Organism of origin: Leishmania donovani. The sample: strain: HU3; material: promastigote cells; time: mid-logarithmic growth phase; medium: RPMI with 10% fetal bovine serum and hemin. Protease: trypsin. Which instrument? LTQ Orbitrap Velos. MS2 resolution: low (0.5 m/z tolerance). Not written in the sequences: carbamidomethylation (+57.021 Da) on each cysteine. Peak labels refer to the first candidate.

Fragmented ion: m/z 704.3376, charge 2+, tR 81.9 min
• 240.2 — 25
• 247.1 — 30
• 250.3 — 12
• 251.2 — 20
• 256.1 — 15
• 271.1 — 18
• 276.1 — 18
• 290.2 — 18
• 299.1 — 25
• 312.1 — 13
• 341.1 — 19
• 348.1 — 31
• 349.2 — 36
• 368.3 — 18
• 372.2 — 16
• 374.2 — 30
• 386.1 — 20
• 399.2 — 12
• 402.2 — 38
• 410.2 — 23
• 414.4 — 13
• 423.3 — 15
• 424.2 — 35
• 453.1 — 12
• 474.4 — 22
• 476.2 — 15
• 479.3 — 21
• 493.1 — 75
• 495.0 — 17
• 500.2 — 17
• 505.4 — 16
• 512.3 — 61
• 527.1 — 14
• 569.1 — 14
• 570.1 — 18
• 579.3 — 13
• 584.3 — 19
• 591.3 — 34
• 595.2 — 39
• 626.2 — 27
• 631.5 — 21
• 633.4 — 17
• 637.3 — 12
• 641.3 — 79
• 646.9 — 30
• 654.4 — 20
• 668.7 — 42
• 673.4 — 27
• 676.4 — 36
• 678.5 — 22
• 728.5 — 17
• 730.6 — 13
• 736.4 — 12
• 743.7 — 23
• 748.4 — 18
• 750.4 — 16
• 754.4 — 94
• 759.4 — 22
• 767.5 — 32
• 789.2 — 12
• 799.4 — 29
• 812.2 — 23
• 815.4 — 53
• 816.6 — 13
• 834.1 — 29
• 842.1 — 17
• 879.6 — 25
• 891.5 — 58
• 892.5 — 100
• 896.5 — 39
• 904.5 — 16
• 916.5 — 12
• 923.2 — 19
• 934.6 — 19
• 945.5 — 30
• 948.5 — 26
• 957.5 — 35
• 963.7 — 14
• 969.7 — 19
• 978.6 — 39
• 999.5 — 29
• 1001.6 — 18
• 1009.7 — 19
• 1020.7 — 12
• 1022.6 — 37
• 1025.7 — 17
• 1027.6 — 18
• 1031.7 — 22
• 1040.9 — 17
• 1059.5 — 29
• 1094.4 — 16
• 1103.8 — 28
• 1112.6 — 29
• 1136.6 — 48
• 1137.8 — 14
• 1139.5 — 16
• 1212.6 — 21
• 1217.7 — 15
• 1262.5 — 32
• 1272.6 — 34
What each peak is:
349.2 y_3 +TTK
512.3 y_4 +Y
641.3 y_5 +E
754.4 y_6 +L
891.5 y_7 +H
1022.6 y_8 +M
1136.6 y_9 +N
646.9 y_11++ +GV
386.1 b_4
654.4 b_6 +MH
767.5 b_7 +L
896.5 b_8 +E
1059.5 b_9 +Y
368.3 b_4-H2O
500.2 b_5-NH3
637.3 b_6-NH3
750.4 b_7-NH3
1137.8 y_9 13C
ID: DGVNMHLEYTTK
ID confidence: 0.99
Elemental formula: C60H94N16O21S | Monoisotopic mass: 1406.6500 Da | Bond coverage: 8 of 11 | Neutral mass: 1406.661 Da | Stretches of unproven order: G2-V3, T10-K12